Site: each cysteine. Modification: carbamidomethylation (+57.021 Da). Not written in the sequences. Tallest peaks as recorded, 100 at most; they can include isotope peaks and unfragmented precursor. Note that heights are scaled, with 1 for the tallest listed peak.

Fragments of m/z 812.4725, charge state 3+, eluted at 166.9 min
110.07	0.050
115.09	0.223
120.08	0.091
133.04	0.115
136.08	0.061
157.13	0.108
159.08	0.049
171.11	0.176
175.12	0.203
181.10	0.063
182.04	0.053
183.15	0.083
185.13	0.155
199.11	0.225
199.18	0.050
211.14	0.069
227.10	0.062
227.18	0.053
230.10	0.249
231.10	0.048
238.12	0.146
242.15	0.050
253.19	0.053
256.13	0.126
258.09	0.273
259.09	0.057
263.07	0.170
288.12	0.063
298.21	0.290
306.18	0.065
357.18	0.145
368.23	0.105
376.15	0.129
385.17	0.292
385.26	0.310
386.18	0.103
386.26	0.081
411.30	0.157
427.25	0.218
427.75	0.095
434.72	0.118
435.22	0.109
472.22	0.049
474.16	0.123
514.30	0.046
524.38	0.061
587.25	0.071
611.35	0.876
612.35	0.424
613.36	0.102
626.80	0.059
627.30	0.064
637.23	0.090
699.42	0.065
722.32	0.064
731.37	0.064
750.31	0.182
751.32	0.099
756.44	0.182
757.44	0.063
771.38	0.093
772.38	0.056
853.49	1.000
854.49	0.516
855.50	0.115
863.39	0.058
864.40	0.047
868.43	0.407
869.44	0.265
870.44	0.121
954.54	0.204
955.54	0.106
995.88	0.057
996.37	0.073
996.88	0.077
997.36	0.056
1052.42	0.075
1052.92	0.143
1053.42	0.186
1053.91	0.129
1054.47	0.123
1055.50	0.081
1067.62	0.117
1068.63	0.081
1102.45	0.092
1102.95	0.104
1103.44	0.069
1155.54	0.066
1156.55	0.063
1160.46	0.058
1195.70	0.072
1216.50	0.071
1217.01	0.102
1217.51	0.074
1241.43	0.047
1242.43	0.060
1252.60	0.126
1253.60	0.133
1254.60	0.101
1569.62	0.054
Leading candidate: ALLLLNPASFSIQLTPGGGPLSLR
Certainty: confident, 99%
Modified residues: none; Elemental formula: C112H187N29O31; Monoisotopic mass: 2434.3948 Da; Matched intensity: 31%; Protein: Hyaluronidase-1 (HYAL1, Q12794); Organism: Homo sapiens; Neutral mass: 2434.396 Da; Residues the ladder does not order: A1-L2, N6-Q13, G17-L23
Peak assignments: y1 (175.12) | y8 (756.44) | y9 (853.49) | y9²⁺ (427.25) | y10 (954.54) | y11 (1067.62) | b2 (185.13) | b3 (298.21) | b4 (411.30) | b5 (524.38) | a2 (157.13) | PAS-H2O internal (238.12) | PAS internal (256.13) | SFSI internal (435.22) | imm F (120.08) | y9²⁺ M+1 (427.75) | y8 M+1 (757.44) | y9 M+1 (854.49) | y9 M+2 (855.50) | y10 M+1 (955.54) | y11 M+1 (1068.63)

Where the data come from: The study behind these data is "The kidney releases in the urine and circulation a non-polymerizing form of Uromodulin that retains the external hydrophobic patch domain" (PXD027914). In terms of species, the sample is from Homo sapiens. Experimental condition: material: urine; method: Orbitrap Exploris 480, FAIMS 3 compensation voltages, 180 min gradient. Proteins were proteolysed with trypsin. Fragmentation | HCD.